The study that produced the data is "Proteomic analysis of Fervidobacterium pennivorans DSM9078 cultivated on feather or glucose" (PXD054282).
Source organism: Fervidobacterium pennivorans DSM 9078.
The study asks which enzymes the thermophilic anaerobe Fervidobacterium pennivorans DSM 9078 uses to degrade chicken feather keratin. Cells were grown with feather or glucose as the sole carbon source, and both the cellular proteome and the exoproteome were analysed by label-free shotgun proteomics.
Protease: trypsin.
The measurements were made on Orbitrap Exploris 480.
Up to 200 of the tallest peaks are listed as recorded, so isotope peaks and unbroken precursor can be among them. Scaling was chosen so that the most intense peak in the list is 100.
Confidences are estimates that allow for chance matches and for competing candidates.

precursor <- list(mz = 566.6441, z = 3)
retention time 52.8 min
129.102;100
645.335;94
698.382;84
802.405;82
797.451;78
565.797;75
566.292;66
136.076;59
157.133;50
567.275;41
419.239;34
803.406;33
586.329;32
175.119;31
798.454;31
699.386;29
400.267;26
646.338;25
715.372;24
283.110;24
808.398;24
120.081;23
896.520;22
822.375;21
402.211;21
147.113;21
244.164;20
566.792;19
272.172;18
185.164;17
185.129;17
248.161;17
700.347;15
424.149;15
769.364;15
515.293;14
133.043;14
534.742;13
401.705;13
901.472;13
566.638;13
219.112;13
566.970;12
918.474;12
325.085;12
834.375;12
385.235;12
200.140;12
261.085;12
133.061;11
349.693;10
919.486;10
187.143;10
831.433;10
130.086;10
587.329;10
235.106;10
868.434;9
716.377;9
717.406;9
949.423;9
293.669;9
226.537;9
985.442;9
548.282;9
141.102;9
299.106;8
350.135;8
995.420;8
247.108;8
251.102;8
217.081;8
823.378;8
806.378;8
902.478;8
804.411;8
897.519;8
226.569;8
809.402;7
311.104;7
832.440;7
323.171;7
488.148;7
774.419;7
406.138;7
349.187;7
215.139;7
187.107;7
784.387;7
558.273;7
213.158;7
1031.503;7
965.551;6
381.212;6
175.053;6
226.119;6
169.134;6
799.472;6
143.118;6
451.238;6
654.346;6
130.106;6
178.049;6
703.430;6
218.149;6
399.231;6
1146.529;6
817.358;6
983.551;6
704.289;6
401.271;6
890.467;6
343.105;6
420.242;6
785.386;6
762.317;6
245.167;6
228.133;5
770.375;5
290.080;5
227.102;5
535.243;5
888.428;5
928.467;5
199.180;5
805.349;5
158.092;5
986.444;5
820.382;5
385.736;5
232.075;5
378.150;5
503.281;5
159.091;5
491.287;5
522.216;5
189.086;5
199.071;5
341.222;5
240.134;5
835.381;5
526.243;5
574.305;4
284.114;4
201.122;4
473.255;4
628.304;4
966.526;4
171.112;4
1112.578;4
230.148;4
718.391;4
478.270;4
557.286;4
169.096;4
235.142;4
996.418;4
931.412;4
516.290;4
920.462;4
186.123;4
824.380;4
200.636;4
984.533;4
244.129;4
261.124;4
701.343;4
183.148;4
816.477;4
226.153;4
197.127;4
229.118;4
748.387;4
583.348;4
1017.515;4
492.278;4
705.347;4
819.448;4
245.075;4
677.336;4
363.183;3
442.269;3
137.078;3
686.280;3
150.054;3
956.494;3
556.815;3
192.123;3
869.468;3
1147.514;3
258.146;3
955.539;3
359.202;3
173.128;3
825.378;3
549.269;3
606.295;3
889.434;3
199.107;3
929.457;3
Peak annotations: 157.133 a2, 158.092 y1-NH3, 175.119 y1, 185.129 b2, 192.123 y3-NH3++, 200.636 y3++, 272.172 y2, 293.669 y5++, 349.187 y6-H2O++, 349.693 b6++, 399.231 b7++, 400.267 y3, 401.271 y3 isotope, 401.705 y7++, 451.238 y8++, 492.278 b9++, 515.293 y4, 548.282 b10-NH3++, 586.329 y5, 587.329 y5 isotope, 698.382 b6, 699.386 b6 isotope, 715.372 y6, 716.377 y6 isotope, 784.387 y7-H2O, 785.386 y7-H2O isotope, 797.451 b7, 798.454 b7 isotope, 802.405 y7, 803.406 y7 isotope, 804.411 y7 2nd isotope, 896.520 b8, 897.519 b8 isotope, 901.472 y8, 902.478 y8 isotope, 966.526 b9-NH3, 983.551 b9
Call: ALRLEDVVSQ(deam)ADKPR
How sure: 99%
Modifications: deamidation on Q10
Molecular formula: C72H124N22O25
Theoretical neutral mass: 1696.9108 Da
Explained intensity: 31%
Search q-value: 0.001
Protein match: Large ribosomal subunit protein bL35 (rpmI, H9UA50)
Residues: 45-59
Protein's organism: Fervidobacterium pennivorans
Measured neutral mass: 1696.910 Da